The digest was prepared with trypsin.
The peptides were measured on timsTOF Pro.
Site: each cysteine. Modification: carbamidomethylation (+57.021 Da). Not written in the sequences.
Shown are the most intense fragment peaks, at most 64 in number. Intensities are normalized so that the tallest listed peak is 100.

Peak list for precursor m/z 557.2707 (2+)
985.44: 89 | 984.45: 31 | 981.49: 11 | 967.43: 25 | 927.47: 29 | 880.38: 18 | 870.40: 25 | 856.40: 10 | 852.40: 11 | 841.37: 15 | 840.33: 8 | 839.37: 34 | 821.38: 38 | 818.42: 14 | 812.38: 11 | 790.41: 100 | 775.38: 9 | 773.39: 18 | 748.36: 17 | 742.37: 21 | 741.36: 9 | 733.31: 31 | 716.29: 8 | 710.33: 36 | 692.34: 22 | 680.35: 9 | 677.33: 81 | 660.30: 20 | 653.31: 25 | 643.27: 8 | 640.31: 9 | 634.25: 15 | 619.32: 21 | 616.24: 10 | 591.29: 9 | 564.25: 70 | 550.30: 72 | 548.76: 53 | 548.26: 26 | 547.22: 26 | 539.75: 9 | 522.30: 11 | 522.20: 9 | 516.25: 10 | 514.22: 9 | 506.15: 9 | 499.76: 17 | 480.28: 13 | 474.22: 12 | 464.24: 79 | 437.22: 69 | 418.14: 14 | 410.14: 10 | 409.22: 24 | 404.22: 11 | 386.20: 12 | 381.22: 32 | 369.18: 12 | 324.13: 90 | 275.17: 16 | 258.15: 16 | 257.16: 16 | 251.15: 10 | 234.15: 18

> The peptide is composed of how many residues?
Its length is 9 residues.

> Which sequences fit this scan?
DAHLICEQK (almost certain, 99%)

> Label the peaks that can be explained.
251.15 is internal HL, 257.16 is y2-H2O, 258.15 is y2-NH3, 275.17 is y2, 324.13 is b3, 386.20 is y3-H2O, 404.22 is y3, 409.22 is a4, 418.14 is internal CEQ, 437.22 is b4, 464.24 is y7^2, 499.76 is y8^2, 516.25 is internal LICE, 522.30 is a5, 547.22 is y4-NH3, 548.26 is parent-H2O^2, 548.76 is parent-NH3^2, 550.30 is b5, 564.25 is y4, 660.30 is y5-NH3, 677.33 is y5, 710.33 is b6, 773.39 is y6-NH3, 790.41 is y6, 839.37 is b7, 927.47 is y7, 967.43 is b8, 981.49 is y8-NH3

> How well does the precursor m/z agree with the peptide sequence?
Computed m/z 557.2715, giving -1.4 ppm error.

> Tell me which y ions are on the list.
y2, y3, y4, y5, y6, y7 and y8.

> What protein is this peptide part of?
Glycerol-3-phosphate dehydrogenase [NAD(+)] (XAT740_LOCUS5417, A0A813VY45, Adineta ricciae), residues 533 to 541 (not unique: other genes encoding it, 1).

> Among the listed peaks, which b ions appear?
b3, b4, b5, b6, b7 and b8.